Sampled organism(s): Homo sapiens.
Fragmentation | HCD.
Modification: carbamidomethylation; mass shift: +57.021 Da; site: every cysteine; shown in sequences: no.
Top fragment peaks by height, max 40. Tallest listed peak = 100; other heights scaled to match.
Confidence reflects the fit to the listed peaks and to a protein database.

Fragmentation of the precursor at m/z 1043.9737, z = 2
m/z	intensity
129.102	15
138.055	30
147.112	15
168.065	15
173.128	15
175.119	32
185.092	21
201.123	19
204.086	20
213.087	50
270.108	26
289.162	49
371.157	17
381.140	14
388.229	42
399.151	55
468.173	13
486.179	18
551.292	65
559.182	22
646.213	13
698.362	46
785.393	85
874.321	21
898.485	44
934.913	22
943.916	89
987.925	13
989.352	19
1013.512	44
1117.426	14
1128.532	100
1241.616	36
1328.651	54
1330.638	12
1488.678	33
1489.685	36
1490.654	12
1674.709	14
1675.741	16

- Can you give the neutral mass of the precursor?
  2085.933 Da, calculated as (m/z − 1.00728) × 2.

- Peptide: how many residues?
  Number of residues: 18.

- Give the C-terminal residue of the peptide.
  Arginine [R].

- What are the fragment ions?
  175.12 [y1 +R], 289.16 [y2 +N], 388.23 [y3 +V], 551.29 [y4 +Y], 698.36 [y5 +F], 785.39 [y6 +S], 898.49 [y7 +L], 1013.51 [y8 +D], 1128.53 [y9 +D], 1241.62 [y10 +I], 1328.65 [y11 +S], 1488.68 [y12 +C], 943.92 [y16^2+], 201.12 [b2 +IS], 934.91 [y16-18^2+], 173.13 [a2], 185.09 [internal SP], 213.09 [internal PD], 270.11 [internal PDG], 399.15 [internal PDGE], 559.18 [internal PDGEC], 646.21 [internal PDGECS], 1489.69 [y12 iso1]

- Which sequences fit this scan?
  ISPDGECSIDDLSFYVNR
P(correct): 99%

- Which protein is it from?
  A-kinase anchor protein 4 (AKAP4, Q5JQC9), residues 206 to 223.